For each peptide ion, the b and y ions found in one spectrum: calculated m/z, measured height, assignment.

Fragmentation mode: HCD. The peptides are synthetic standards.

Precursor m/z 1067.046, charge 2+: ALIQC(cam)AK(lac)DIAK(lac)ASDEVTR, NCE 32
```
{175.119, 89.9} [y(1)]
{185.128, 35.3} [b(2)]
{276.167, 21.7} [y(2)]
{298.213, 22.1} [b(3)]
{375.235, 4.8} [y(3)]
{426.271, 17.6} [b(4)]
{504.278, 38.6} [y(4)]
{581.309, 11.5} [y(10)^2]
{619.305, 7.8} [y(5)]
{706.337, 9.6} [y(6)]
{774.399, 1.6} [y(13)^2]
{777.374, 94.4} [y(7)]
{974.986, 3.6} [y(16)^2]
{977.490, 45.4} [y(8)]
{1048.527, 100.0} [y(9)]
{1161.611, 19.2} [y(10)]
{1276.638, 73.5} [y(11)]
{1547.791, 9.8} [y(13)]
```

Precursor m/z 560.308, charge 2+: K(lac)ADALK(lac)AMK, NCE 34
```
{147.113, 20.3} [y(1)]
{272.160, 21.0} [b(2)]
{278.153, 15.0} [y(2)]
{349.190, 33.0} [y(3)]
{386.216, 2.7} [b(6)^2]
{387.187, 29.9} [b(3)]
{458.225, 14.3} [b(4)]
{460.250, 3.1} [y(8)^2]
{549.307, 28.9} [y(4)]
{571.309, 25.9} [b(5)]
{662.391, 17.0} [y(5)]
{733.428, 28.1} [y(6)]
{771.425, 2.0} [b(6)]
{842.462, 2.1} [b(7)]
{848.455, 100.0} [y(7)]
{919.492, 66.8} [y(8)]
```

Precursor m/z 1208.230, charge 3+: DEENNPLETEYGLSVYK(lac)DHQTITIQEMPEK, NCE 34
```
{147.113, 13.5} [y(1)]
{245.077, 32.2} [b(2)]
{276.155, 10.6} [y(2)]
{373.208, 100.0} [y(3)]
{374.119, 11.2} [b(3)]
{488.162, 6.9} [b(4)]
{504.249, 28.1} [y(4)]
{602.205, 10.5} [b(5)]
{633.291, 11.0} [y(5)]
{699.258, 1.8} [b(6)]
{761.350, 14.3} [y(6)]
{874.434, 7.1} [y(7)]
{885.441, 3.8} [y(14)^2]
{941.385, 1.9} [b(8)]
{966.972, 3.0} [y(15)^2]
{975.482, 12.9} [y(8)]
{1016.506, 3.0} [y(16)^2]
{1060.022, 4.8} [y(17)^2]
{1088.566, 5.0} [y(9)]
{1116.564, 1.8} [y(18)^2]
{1145.075, 3.3} [y(19)^2]
{1189.613, 9.5} [y(10)]
{1226.607, 3.2} [y(20)^2]
{1317.672, 4.8} [y(11)]
{1341.652, 4.5} [y(22)^2]
{1454.731, 4.6} [y(12)]
{1511.242, 3.0} [y(25)^2]
{1569.758, 9.1} [y(13)]
{1769.874, 2.7} [y(14)]
{1932.937, 2.8} [y(15)]
```

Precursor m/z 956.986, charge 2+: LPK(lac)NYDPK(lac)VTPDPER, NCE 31
```
{175.119, 23.0} [y(1)]
{211.144, 5.0} [b(2)]
{401.214, 100.0} [y(3)]
{411.260, 24.8} [b(3)]
{516.241, 5.7} [y(4)]
{525.303, 10.8} [b(4)]
{555.793, 2.0} [y(9)^2]
{613.294, 33.6} [y(5)]
{688.366, 9.0} [b(5)]
{714.342, 29.0} [y(6)]
{803.393, 36.2} [b(6)]
{813.410, 18.6} [y(7)]
{900.444, 14.9} [y(14)^2]
{900.446, 14.9} [b(7)]
{1013.526, 3.4} [y(8)]
{1100.562, 2.3} [b(8)]
{1110.579, 84.9} [y(9)]
{1225.606, 15.9} [y(10)]
{1300.678, 1.0} [b(10)]
{1388.669, 9.2} [y(11)]
{1502.712, 8.4} [y(12)]
{1702.828, 5.3} [y(13)]
{1799.881, 1.0} [y(14)]
```

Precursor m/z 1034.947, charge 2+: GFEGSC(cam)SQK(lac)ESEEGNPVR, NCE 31
```
{175.119, 37.6} [y(1)]
{205.097, 34.7} [b(2)]
{274.187, 1.7} [y(2)]
{371.240, 100.0} [y(3)]
{391.161, 8.3} [b(4)]
{478.193, 5.7} [b(5)]
{485.283, 36.2} [y(4)]
{542.305, 56.6} [y(5)]
{671.347, 14.7} [y(6)]
{699.778, 10.1} [b(12)^2]
{800.390, 31.0} [y(7)]
{849.831, 4.2} [b(15)^2]
{887.422, 25.3} [y(8)]
{1006.437, 5.6} [y(17)^2]
{1016.464, 21.2} [y(9)]
{1216.580, 26.3} [y(10)]
{1344.639, 18.0} [y(11)]
{1431.671, 15.4} [y(12)]
```

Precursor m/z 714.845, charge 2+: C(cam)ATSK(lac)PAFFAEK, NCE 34
```
{147.113, 100.0} [y(1)]
{276.155, 32.3} [y(2)]
{347.193, 12.7} [y(3)]
{494.261, 28.4} [y(4)]
{505.271, 7.9} [y(8)^2]
{641.329, 20.4} [y(5)]
{809.419, 94.1} [y(7)]
{1096.567, 12.0} [y(9)]
{1197.615, 15.9} [y(10)]
```

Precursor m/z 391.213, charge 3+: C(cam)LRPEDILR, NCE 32
```
{175.119, 63.8} [y(1)]
{215.615, 13.3} [b(3)^2]
{264.142, 2.1} [b(4)^2]
{274.122, 3.1} [b(2)]
{288.203, 75.2} [y(2)]
{323.182, 7.4} [y(5)^2]
{371.708, 14.2} [y(6)^2]
{386.176, 11.2} [b(6)^2]
{401.287, 27.3} [y(3)]
{430.223, 17.4} [b(3)]
{449.759, 70.4} [y(7)^2]
{506.301, 100.0} [y(8)^2]
{516.314, 28.1} [y(4)]
{527.276, 1.1} [b(4)]
{645.357, 11.6} [y(5)]
{656.318, 8.5} [b(5)]
{742.409, 10.3} [y(6)]
{771.345, 8.8} [b(6)]
```

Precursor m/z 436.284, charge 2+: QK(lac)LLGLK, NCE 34
```
{147.113, 99.0} [y(1)]
{260.197, 27.0} [y(2)]
{317.218, 100.0} [y(3)]
{329.182, 11.5} [b(2)]
{430.302, 71.5} [y(4)]
{442.266, 7.4} [b(3)]
{543.386, 72.5} [y(5)]
{612.372, 3.0} [b(5)]
{743.503, 10.0} [y(6)]
```

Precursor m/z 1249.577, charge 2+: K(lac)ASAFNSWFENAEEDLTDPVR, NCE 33
```
{175.119, 15.3} [y(1)]
{272.160, 18.2} [b(2)]
{359.193, 24.4} [b(3)]
{371.240, 100.0} [y(3)]
{430.230, 9.0} [b(4)]
{486.267, 6.8} [y(4)]
{577.298, 3.8} [b(5)]
{587.315, 5.8} [y(5)]
{691.341, 2.6} [b(6)]
{700.399, 20.3} [y(6)]
{778.373, 3.5} [b(7)]
{815.426, 11.4} [y(7)]
{944.468, 10.2} [y(8)]
{1073.511, 13.7} [y(9)]
{1144.548, 16.7} [y(10)]
{1258.591, 20.9} [y(11)]
{1387.634, 23.9} [y(12)]
{1534.702, 40.4} [y(13)]
{1720.781, 16.0} [y(14)]
{1807.813, 11.6} [y(15)]
{1921.856, 8.3} [y(16)]
```

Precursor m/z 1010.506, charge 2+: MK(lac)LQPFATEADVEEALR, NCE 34
```
{175.119, 8.6} [y(1)]
{288.203, 2.4} [y(2)]
{332.164, 81.8} [b(2)]
{359.240, 6.8} [y(3)]
{445.248, 33.4} [b(3)]
{488.283, 7.9} [y(4)]
{573.307, 3.6} [b(4)]
{617.325, 4.0} [y(5)]
{716.394, 23.4} [y(6)]
{724.357, 1.1} [y(13)^2]
{817.428, 0.5} [b(6)]
{831.421, 6.1} [y(7)]
{888.465, 0.6} [b(7)]
{902.458, 12.9} [y(8)]
{1031.500, 8.4} [y(9)]
{1132.548, 18.8} [y(10)]
{1203.585, 14.5} [y(11)]
{1350.654, 8.0} [y(12)]
{1403.688, 1.7} [b(12)]
{1447.706, 100.0} [y(13)]
{1575.765, 5.7} [y(14)]
{1688.849, 9.2} [y(15)]
```

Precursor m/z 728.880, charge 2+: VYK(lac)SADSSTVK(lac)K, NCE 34
```
{147.113, 9.3} [y(1)]
{263.139, 13.2} [b(2)]
{347.229, 46.8} [y(2)]
{446.297, 9.8} [y(3)]
{463.255, 27.8} [b(3)]
{547.345, 8.4} [y(4)]
{550.287, 2.2} [b(4)]
{597.814, 7.9} [y(10)^2]
{634.377, 7.5} [y(5)]
{679.346, 3.5} [y(11)^2]
{721.409, 23.7} [y(6)]
{836.436, 21.9} [y(7)]
{907.473, 33.2} [y(8)]
{994.505, 100.0} [y(9)]
{1194.621, 41.5} [y(10)]
{1357.685, 3.6} [y(11)]
```